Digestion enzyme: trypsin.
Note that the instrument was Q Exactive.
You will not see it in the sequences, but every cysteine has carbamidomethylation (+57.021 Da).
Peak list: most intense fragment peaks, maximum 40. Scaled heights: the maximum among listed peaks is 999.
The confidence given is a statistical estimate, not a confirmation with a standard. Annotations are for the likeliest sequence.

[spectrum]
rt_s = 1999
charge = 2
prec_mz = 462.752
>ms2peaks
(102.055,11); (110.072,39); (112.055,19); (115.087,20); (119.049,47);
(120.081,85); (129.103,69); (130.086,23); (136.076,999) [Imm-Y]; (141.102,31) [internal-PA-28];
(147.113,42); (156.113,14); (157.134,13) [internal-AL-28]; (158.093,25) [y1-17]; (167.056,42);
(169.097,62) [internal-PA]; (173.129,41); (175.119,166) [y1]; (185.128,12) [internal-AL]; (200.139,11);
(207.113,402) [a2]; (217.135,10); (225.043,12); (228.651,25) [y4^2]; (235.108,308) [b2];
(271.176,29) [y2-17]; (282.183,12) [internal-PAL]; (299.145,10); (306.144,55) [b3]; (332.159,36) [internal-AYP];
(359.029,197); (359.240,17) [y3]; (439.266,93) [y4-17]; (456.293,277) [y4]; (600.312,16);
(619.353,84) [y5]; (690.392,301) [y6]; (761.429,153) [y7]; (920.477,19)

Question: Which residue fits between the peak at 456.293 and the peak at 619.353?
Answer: The separation is 163.060, consistent with tyrosine (Y) at residue mass 163.063.

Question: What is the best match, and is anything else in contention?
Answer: YAAYPALR 99%

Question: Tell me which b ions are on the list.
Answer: b2 and b3.